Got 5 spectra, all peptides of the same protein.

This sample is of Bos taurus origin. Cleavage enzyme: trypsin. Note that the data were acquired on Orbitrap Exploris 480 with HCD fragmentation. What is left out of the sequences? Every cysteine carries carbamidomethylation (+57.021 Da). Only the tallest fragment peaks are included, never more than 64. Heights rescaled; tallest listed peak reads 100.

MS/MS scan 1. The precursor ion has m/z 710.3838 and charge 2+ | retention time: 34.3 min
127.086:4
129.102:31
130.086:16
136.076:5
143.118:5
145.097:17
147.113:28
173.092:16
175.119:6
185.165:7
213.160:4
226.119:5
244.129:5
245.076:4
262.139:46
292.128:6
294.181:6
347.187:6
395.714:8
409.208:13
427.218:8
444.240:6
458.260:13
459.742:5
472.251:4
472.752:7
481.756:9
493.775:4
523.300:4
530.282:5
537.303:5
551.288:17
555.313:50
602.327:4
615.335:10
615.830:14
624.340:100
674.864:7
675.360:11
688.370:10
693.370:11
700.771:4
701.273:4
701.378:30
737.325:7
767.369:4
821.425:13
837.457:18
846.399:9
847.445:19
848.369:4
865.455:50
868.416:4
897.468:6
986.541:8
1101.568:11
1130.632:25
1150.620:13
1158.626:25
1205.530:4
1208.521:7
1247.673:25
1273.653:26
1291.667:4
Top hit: ATPPRPSGTPPVDK
Certainty: 99%
Matched peaks: 129.102 is y1-H2O, 130.086 is y1-NH3, 145.097 is a2, 147.113 is y1, 173.092 is b2, 244.129 is y2-H2O, 262.139 is y2, 294.181 is int(PPV), 409.208 is int(PPVD), 458.260 is y4, 472.752 is b10-H2O(2+), 481.756 is b10(2+), 523.300 is b5, 530.282 is b11(2+), 537.303 is y5-H2O, 555.313 is y5, 615.335 is y12-H2O(2+), 615.830 is y12-NH3(2+), 624.340 is y12(2+), 674.864 is y13(2+), 675.360 is y13(2+)+i, 701.378 is precursor-H2O(2+), 837.457 is a9, 847.445 is b9-H2O, 865.455 is b9, 897.468 is y9, 1130.632 is a12, 1150.620 is y11, 1158.626 is b12, 1247.673 is y12, 1273.653 is b13

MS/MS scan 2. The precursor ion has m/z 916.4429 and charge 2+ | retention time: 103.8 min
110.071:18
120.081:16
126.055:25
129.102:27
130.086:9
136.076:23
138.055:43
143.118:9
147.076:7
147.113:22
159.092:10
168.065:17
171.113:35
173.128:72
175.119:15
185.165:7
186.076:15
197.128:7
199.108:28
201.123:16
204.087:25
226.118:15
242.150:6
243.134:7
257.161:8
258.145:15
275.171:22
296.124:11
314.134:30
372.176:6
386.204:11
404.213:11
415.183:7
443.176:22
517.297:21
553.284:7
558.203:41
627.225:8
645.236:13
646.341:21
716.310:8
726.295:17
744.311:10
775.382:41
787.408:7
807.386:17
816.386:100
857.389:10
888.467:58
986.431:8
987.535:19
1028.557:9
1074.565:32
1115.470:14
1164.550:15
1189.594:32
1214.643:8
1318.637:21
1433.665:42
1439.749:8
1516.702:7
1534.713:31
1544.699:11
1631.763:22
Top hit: SLPTDEDSVLEELEQK
Certainty: 99%
Matched peaks: 129.102 is y1-H2O, 130.086 is y1-NH3, 147.113 is y1, 171.113 is int(PT-CO), 173.128 is a2, 199.108 is int(PT), 201.123 is b2, 243.134 is int(LE), 257.161 is y2-H2O, 258.145 is y2-NH3, 275.171 is y2, 296.124 is int(PTD-H2O), 314.134 is int(PTD), 372.176 is int(LEE), 386.204 is y3-H2O, 404.213 is y3, 443.176 is int(PTDE), 517.297 is y4, 558.203 is int(PTDED), 645.236 is int(PTDEDS), 646.341 is y5, 775.382 is y6, 807.386 is y14-H2O(2+), 816.386 is y14(2+), 888.467 is y7, 987.535 is y8, 1074.565 is y9, 1189.594 is y10, 1318.637 is y11, 1433.665 is y12, 1516.702 is y13-H2O, 1534.713 is y13, 1631.763 is y14

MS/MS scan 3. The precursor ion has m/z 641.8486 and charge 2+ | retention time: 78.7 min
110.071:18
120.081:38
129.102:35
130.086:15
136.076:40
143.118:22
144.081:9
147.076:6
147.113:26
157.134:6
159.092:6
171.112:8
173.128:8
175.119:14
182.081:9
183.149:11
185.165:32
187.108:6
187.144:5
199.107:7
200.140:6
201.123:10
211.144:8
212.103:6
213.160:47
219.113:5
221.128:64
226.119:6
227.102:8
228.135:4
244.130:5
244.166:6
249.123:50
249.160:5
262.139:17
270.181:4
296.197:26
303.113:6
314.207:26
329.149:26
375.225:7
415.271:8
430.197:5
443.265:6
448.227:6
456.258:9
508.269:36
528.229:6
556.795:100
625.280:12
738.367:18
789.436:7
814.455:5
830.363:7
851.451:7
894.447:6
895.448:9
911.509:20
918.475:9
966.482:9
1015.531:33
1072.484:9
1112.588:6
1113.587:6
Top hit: GLPPETEAILDK
Certainty: 99%
Matched peaks: 129.102 is y1-H2O, 130.086 is y1-NH3, 143.118 is a2, 147.113 is y1, 171.112 is b2, 244.130 is y2-H2O, 262.139 is y2, 375.225 is y3, 508.269 is y9(2+), 528.229 is int(PETEA), 556.795 is y10(2+), 625.280 is int(PPETEA), 789.436 is y7, 918.475 is y8, 1015.531 is y9, 1112.588 is y10, 1113.587 is y10+i

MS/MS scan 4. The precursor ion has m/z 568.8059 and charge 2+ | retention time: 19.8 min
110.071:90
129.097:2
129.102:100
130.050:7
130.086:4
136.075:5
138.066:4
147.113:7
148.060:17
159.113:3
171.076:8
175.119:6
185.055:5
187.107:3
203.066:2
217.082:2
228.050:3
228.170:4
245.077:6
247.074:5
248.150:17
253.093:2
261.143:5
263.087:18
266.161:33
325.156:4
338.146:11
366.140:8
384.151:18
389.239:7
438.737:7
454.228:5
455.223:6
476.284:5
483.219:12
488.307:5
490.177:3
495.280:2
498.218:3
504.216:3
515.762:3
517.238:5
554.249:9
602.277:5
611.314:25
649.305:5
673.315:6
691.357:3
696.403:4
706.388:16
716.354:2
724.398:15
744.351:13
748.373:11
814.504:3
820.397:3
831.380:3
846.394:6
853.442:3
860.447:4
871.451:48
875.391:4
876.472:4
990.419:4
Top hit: HKPGGGDVKIE
Certainty: 99%
Matched peaks: 110.071 is H immonium, 130.050 is y1-H2O, 148.060 is y1, 228.170 is int(VK), 248.150 is b2-H2O, 261.143 is y2, 266.161 is b2, 325.156 is b7(2+), 384.151 is int(PGGGD), 389.239 is y3, 438.737 is b9(2+), 483.219 is int(PGGGDV), 488.307 is y4, 495.280 is b10(2+), 649.305 is b7, 748.373 is b8, 853.442 is y9-H2O, 871.451 is y9, 876.472 is b9

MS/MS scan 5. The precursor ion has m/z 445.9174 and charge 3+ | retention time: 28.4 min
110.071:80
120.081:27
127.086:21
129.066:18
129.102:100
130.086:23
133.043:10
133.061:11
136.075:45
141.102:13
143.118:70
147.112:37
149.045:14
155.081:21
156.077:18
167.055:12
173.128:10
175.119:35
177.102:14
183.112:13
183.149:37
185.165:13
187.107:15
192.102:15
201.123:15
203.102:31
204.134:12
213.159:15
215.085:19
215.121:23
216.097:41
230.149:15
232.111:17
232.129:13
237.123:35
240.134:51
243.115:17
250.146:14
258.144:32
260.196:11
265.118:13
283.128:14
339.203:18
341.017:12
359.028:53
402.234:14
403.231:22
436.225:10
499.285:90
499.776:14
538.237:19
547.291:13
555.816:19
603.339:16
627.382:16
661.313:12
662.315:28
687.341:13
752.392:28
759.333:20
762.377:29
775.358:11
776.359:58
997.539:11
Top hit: AGPIGNAQKPPTGK
Certainty: 99%
Matched peaks: 129.066 is b2, 129.102 is y1-H2O, 130.086 is y1-NH3, 147.112 is y1, 187.107 is y2-NH3, 204.134 is y2, 250.146 is y5(2+), 339.203 is b4, 402.234 is y4, 403.231 is y12(3+), 499.285 is y5, 555.816 is y11(2+), 627.382 is y6, 997.539 is y10

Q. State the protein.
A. Microtubule-associated protein 4 (MAP4, P36225).

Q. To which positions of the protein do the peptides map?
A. GLPPETEAILDK (425-436), SLPTDEDSVLEELEQK (584-599), ATPPRPSGTPPVDK (839-852), AGPIGNAQKPPTGK (924-937), HKPGGGDVKIE (962-972).

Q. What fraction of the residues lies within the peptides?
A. Sequence coverage: 67/1072 residues, 6%.